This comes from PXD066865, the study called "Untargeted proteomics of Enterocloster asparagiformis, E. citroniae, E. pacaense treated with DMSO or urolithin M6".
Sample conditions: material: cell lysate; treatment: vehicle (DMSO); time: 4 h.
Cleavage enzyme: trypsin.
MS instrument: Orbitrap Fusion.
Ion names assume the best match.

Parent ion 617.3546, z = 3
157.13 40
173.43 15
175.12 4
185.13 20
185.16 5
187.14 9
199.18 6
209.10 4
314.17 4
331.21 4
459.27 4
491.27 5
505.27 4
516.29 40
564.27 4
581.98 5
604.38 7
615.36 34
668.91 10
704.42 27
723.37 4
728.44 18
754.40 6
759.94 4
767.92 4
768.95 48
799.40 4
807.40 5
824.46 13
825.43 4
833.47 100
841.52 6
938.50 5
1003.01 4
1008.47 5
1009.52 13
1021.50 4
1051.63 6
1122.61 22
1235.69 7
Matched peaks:
157.13 a2
175.12 y1
185.13 b2
314.17 b3
331.21 y3
459.27 y4
505.27 b9^2+
516.29 y5
604.38 y11^2+
615.36 y6
668.91 y12^2+
704.42 y13^2+
728.44 y7
759.94 y14-H2O^2+
768.95 y14^2+
799.40 b7
824.46 y15-H2O^2+
833.47 y15^2+
841.52 y8
1009.52 b9
1122.61 b10
1235.69 b11
Sequence: ALEEAERPIIIVGQGVR
Reliability: 0.99
Molecular formula: C81H140N24O25
Calculated monoisotopic mass: 1849.0421 Da
Share of listed intensity explained: 81%
Backbone bonds with an ion: 13 of 16
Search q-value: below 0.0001
From protein: Thiamine pyrophosphate enzyme, central domain protein (CLOSTASPAR_01054, C0CVQ1)
Protein's organism: [Clostridium] asparagiforme
Order not shown by the fragments: A1-L2, P8-I9, G15-V16